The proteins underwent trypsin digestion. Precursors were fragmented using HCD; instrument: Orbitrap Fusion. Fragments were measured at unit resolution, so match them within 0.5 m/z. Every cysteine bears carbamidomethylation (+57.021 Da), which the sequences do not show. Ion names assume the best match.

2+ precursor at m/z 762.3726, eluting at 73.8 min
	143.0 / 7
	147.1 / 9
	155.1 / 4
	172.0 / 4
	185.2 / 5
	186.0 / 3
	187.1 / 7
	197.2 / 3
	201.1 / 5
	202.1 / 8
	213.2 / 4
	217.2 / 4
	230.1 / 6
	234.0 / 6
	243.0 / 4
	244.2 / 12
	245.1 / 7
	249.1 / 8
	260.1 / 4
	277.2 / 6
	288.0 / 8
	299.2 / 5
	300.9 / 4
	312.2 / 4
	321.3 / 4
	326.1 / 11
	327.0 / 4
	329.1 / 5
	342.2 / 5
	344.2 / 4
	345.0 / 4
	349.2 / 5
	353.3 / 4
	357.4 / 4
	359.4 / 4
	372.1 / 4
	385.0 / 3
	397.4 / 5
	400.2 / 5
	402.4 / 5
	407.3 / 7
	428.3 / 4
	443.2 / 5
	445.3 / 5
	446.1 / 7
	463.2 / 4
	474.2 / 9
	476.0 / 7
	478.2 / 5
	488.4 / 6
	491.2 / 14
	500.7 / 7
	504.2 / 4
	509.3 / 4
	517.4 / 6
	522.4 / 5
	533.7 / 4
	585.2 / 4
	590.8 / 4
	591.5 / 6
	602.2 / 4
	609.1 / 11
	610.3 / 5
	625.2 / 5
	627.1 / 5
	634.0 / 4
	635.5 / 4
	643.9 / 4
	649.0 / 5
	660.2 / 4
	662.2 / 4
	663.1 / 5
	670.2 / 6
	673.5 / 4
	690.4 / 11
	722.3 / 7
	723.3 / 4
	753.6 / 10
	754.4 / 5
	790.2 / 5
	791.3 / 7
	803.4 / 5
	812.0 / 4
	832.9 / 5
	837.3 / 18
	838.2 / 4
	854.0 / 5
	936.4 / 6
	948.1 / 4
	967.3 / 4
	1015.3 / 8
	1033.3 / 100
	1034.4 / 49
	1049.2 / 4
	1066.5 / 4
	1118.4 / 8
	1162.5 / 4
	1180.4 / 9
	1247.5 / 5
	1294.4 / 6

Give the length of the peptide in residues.
It has 14 residues.

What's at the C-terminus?
K, that is, lysine.

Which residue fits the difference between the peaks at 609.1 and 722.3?
The difference is 113.2, which corresponds to leucine or isoleucine (L/I), residue mass 113.1.

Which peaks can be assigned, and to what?
147.1 is y1, 244.2 is y2, 407.3 is y3, 609.1 is y5, 722.3 is y6, 837.3 is y7, 936.4 is y8, 1033.3 is y9, 1180.4 is y10, 143.0 is b2, 230.1 is b3, 344.2 is b4, 491.2 is b5, 504.2 is y4-H2O, 1162.5 is y10-H2O, 326.1 is b4-H2O, 474.2 is b5-NH3, 670.2 is b7-NH3, 202.1 is a3, 463.2 is a5, 753.6 is precursor-H2O^2, 610.3 is y5 iso1, 723.3 is y6 iso1, 838.2 is y7 iso1, 1034.4 is y9 iso1

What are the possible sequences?
* AASNFPVDLSDYPK (99%)

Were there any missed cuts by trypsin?
No missed sites.